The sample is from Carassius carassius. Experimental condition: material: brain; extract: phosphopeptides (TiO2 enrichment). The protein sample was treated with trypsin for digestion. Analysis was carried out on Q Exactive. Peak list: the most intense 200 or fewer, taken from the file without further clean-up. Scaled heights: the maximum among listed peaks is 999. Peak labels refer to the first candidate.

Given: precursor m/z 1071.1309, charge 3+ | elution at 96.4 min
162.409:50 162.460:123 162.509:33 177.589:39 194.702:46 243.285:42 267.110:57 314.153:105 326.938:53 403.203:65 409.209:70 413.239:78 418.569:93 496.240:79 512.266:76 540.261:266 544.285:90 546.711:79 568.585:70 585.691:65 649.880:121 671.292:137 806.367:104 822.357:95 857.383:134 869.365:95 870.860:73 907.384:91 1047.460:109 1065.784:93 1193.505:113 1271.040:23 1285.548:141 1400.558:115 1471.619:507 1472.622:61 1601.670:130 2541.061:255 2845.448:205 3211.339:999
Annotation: int. HE (267.110), b_3-H2O (314.153), b_4 (403.203), y_3 (409.209), y_4 (496.240), a_5 (512.266), b_5 (540.261), b_6 (671.292), b_13++ (806.367), y_8-NH3 (822.357), b_7 (857.383), y_16++ (869.365), y_22++ (1271.040), y_12 (1285.548), y_13 (1400.558), y_14 (1471.619), y_14 isotope (1472.622), y_22 (2541.061)
Best hit: MTVAHMWFDNQIHEADTTEDQSGASFDK
Estimated confidence: good, 90%
Not ruled out: n/a
Modifications: none | Chemical formula: C137H199N37O49S2 | Calculated mass: 3210.3659 Da | Intensity explained: 46% | Cleavages seen: 11 of 27 | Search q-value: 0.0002 | Observed mass: 3210.371 Da